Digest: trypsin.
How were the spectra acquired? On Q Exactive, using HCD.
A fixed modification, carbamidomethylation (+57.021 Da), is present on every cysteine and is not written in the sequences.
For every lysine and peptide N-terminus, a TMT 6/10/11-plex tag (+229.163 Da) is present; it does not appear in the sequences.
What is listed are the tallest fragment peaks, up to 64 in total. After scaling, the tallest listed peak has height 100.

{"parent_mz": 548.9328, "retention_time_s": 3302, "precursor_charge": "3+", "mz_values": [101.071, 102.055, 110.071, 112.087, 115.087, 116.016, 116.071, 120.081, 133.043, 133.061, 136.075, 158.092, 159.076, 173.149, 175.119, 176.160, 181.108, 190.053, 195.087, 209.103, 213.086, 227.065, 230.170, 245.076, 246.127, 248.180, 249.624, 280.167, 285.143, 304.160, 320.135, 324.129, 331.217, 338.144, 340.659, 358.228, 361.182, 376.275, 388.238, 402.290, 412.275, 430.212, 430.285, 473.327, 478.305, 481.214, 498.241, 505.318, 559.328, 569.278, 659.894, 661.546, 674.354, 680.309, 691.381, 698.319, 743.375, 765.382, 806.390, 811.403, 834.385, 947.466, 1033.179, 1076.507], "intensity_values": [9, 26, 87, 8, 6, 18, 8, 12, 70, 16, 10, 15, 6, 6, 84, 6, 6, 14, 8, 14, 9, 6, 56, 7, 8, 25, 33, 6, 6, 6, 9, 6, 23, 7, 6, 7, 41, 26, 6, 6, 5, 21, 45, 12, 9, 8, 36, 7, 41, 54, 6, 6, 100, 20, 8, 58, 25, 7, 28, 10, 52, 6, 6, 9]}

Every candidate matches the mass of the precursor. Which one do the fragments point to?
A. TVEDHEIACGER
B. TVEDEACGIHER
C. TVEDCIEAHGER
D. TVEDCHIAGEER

C, which is TVEDCIEAHGER.

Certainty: 99%
Identified fragments: 102.055 -> imm E, 110.071 -> imm H, 112.087 -> imm R-NH3, 133.043 -> imm C(cam), 158.092 -> y1-NH3, 175.119 -> y1, 181.108 -> int(AH-CO), 195.087 -> int(HG), 209.103 -> int(AH), 227.065 -> int(ED-H2O), 230.170 -> cleaved tag, 245.076 -> int(ED), 249.624 -> y4++, 285.143 -> y5++, 304.160 -> y2, 320.135 -> int(EAH-H2O), 324.129 -> int(HGE), 331.217 -> b1, 338.144 -> int(EAH), 340.659 -> y6-H2O++, 361.182 -> y3, 402.290 -> a2, 412.275 -> b2-H2O, 430.285 -> b2, 481.214 -> y4-NH3, 498.241 -> y4, 559.328 -> b3, 569.278 -> y5, 674.354 -> b4, 680.309 -> y6-H2O, 698.319 -> y6, 806.390 -> a5, 811.403 -> y7, 834.385 -> b5, 947.466 -> b6, 1076.507 -> b7